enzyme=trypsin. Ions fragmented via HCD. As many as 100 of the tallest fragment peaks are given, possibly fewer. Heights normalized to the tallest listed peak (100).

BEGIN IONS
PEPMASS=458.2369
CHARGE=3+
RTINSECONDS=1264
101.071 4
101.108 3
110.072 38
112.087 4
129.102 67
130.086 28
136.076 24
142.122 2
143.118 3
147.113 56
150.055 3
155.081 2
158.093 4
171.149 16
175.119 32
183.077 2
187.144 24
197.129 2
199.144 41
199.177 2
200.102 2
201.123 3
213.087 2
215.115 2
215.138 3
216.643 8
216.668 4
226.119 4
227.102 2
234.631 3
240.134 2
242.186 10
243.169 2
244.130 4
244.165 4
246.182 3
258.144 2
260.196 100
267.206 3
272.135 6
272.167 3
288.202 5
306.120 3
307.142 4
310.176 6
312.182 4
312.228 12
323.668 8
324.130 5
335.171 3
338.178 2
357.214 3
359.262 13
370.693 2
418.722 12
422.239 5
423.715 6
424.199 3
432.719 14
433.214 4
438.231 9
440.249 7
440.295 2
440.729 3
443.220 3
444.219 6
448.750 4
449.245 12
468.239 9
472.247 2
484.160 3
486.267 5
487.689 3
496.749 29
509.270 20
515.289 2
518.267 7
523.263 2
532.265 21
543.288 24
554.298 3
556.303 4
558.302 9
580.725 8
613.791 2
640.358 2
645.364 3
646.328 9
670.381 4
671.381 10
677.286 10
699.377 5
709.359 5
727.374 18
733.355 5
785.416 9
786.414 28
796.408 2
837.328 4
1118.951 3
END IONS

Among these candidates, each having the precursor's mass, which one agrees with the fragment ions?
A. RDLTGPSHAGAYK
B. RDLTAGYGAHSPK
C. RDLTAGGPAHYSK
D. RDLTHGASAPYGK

RDLTGPSHAGAYK, candidate A.

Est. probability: 99%
Assignments: y1 (147.11) | y2 (310.18) | y4 (438.23) | y5 (509.27) | y6 (646.33) | y6^2+ (323.67) | y7 (733.36) | y9^2+ (444.22) | b2 (272.14) | b4 (486.27) | b5 (543.29) | b7 (727.37) | b8^2+ (432.72) | b9^2+ (468.24) | b10^2+ (496.75) | b11^2+ (532.27) | b12^2+ (613.79) | y1-H2O (129.10) | y1-NH3 (130.09) | b4-H2O^2+ (234.63) | b7-H2O (709.36) | b8-H2O^2+ (423.72) | b11-H2O^2+ (523.26) | a5 (515.29) | a7 (699.38) | internal AGA (200.10) | imm. K (101.11) | imm. H (110.07) | imm. R-NH3 (112.09) | imm. Y (136.08)